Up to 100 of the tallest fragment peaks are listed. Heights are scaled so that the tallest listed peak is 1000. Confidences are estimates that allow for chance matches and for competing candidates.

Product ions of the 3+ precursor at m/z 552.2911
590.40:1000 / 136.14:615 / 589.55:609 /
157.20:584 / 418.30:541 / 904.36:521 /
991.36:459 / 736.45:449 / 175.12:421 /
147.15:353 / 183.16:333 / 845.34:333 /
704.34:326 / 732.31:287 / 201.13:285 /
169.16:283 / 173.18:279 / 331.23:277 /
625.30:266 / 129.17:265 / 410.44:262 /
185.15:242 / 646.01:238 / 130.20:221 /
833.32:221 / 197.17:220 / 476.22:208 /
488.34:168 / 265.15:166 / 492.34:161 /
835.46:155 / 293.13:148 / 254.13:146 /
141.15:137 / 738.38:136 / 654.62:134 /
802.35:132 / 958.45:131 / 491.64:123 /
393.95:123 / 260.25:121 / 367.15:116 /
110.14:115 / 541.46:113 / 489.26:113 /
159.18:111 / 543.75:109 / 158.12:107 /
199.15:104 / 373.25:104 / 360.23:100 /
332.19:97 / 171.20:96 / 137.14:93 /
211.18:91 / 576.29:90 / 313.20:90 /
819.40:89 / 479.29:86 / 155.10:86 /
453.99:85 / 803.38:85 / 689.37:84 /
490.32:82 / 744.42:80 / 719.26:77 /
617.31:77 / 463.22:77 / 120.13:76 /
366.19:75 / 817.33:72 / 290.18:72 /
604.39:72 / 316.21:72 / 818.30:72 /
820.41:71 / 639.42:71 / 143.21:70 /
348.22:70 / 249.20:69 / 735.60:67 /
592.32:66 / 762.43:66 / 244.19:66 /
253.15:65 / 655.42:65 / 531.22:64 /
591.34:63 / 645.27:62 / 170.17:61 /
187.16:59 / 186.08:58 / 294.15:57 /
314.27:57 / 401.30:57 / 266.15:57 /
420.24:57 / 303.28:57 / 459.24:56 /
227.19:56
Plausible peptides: {"[+42.0106]-DHALLIDC[+57.0215]RTLGTK": "more likely than not"}
Peak labels:
m/z 147.15: y1+
m/z 418.30: y4+
m/z 260.25: y5++
m/z 835.46: y7+
m/z 476.22: y8++
m/z 645.27: y11++
m/z 366.19: b3+
m/z 479.29: b4+
m/z 592.32: b5+
m/z 704.34: b12++
m/z 129.17: y1-H2O+
m/z 401.30: y4-NH3+
m/z 348.22: b3-H2O+
m/z 110.14: immonium H

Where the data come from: For digestion, trypsin was used. Data were collected on Orbitrap Fusion Lumos. MS2 resolution: low (0.5 m/z tolerance).